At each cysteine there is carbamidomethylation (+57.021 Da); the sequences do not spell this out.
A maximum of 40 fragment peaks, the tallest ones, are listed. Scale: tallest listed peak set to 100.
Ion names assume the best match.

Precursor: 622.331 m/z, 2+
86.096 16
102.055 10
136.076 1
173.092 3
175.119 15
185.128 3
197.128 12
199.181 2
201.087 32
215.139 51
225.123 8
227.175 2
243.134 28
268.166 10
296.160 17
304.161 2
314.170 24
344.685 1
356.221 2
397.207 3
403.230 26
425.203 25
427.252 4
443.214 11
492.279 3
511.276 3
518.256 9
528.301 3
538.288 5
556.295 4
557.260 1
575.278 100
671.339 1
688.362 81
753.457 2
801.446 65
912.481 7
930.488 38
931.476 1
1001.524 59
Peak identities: 86.10 [Imm-L/I] | 102.06 [a(1)] | 173.09 [AE-CO internal] | 175.12 [y(1)] | 185.13 [LA internal] | 199.18 [LL-CO internal] | 201.09 [AE internal] | 215.14 [a(2)] | 225.12 [b(2)-H2O] | 227.18 [LL internal] | 243.13 [b(2)] | 296.16 [b(3)-H2O] | 304.16 [y(2)] | 314.17 [b(3)] | 344.69 [y(6)++] | 403.23 [y(3)] | 425.20 [b(4)-H2O] | 427.25 [LAEL internal] | 443.21 [b(4)] | 518.26 [y(4)] | 528.30 [a(5)] | 538.29 [b(5)-H2O] | 556.30 [b(5)] | 575.28 [y(5)] | 671.34 [y(6)-NH3] | 688.36 [y(6)] | 801.45 [y(7)] | 912.48 [y(8)-H2O] | 930.49 [y(8)] | 1001.52 [y(9)]
Hits:
  ELAELLGDVER [almost certain]
Elemental formula: C53H90N14O20
Intensity explained: 94%
Bond coverage: 9 of 10
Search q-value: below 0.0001
Protein's organism: Sordaria macrospora
Observed mass: 1242.647 Da
Order not shown by the fragments: E1-L2

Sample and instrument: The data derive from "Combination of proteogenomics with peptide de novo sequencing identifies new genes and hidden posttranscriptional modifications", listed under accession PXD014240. Taxonomy: Sordaria macrospora. Experimental condition: strain: R19027 (wild type); genotype: wild type; genome: PRJNA391581; material: mycelium; time: 7 days; medium: BMM liquid medium; method: trypsin digestion, pH 8. Peptides were produced with trypsin as the protease.